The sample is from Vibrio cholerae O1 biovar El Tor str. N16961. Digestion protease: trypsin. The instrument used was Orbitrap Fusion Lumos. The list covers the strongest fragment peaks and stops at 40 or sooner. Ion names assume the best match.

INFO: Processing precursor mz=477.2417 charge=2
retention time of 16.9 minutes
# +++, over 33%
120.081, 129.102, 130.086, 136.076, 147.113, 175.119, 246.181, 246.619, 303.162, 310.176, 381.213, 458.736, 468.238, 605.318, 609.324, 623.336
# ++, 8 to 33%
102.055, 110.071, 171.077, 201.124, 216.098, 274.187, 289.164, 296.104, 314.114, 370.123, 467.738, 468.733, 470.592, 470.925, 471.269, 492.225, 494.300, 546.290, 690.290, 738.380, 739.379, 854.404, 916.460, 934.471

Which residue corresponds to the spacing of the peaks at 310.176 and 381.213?
Peak-to-peak difference 71.037; matches alanine (A), residue mass 71.037.

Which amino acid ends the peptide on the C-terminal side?
Lysine, i.e. K.

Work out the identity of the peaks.
147.11: y1 +K
310.18: y2 +Y
381.21: y3 +A
494.30: y4 +L
739.38: y6 +NM
854.40: y7 +D
129.10: y1-18
130.09: y1-17
468.24: parent-18^2
468.73: parent-17^2
136.08: immonium Y

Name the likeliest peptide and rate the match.
VDNMLAYK (0.99)

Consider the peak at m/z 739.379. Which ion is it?
m/z 739.379 is identified as y6, representing the last 6 residues (NMLAYK), charge 1+.

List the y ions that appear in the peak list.
y1, y2, y3, y4, y6 and y7.

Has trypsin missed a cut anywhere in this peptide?
The peptide contains none.

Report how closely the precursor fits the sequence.
Since the calculated m/z is 477.2417, the error works out to 0.0 ppm.